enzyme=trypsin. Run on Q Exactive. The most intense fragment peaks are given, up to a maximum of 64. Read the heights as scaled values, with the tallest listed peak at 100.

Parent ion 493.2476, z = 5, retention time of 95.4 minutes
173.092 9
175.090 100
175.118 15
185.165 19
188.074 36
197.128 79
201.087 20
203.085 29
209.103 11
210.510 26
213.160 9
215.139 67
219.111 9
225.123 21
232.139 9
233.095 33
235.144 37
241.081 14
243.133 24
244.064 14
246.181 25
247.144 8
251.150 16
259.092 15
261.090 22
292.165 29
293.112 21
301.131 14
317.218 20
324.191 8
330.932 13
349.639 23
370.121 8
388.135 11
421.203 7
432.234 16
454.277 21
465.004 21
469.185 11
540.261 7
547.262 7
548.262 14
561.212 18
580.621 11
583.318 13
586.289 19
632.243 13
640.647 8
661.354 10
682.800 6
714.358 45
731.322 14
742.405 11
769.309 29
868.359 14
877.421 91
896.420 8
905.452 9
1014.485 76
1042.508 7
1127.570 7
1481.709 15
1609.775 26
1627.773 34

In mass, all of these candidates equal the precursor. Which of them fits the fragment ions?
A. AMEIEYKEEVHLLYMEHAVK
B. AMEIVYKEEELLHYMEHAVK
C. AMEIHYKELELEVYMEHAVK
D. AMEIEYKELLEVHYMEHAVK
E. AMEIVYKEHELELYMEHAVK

Candidate B.

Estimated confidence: very strong, 99%
Ion assignments: 246.18 y2, 317.22 y3, 454.28 y4, 583.32 y5, 292.17 y5 2+, 714.36 y6, 877.42 y7, 1014.49 y8, 1127.57 y9, 1627.77 y13, 203.09 b2, 547.26 b9 2+, 1481.71 y12-NH3, 1609.78 y13-H2O, 175.09 a2, 370.12 EEE-H2O internal, 388.14 EEE internal, 469.19 MEHA internal, 561.21 HYME internal